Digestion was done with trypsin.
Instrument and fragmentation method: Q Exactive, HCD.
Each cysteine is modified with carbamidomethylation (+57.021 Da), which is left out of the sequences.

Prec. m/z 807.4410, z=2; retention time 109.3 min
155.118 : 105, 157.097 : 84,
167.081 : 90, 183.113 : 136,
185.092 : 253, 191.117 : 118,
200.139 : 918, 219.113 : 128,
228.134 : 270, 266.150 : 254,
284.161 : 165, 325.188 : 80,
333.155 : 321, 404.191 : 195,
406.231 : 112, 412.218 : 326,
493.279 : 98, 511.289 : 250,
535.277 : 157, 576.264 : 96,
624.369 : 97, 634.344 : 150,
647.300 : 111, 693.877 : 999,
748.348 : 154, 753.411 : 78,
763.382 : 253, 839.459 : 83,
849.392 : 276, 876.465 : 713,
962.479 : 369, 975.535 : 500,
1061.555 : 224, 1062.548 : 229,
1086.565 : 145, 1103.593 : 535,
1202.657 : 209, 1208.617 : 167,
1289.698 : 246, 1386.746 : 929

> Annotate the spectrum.
int. PS-CO 157.10
int. PS-H2O 167.08
int. PS 185.09
a2 200.14
b2 228.13
int. PSV-H2O 266.15
int. PSV 284.16
b3 325.19
y4 406.23
b4 412.22
b5-H2O 493.28
b5 511.29
y5 535.28
int. PSVQVI 624.37
y6 634.34
y13^2 693.88
y7 763.38
y8 876.47
y9 975.54
y10-NH3 1086.57
y10 1103.59
y11 1202.66
y12 1289.70
y13 1386.75

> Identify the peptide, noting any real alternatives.
NLPSVQVIEVESTAK (prob. 0.99)
Likely co-fragmented peptide: AFNAFVITTAGNEEK, 2+, precursor 806.40. Ions: b2 219.11, b3 333.16, b4 404.19, y5 576.26, y6 647.30, y7 748.35, y8 849.39, y9 962.48, y11 1208.62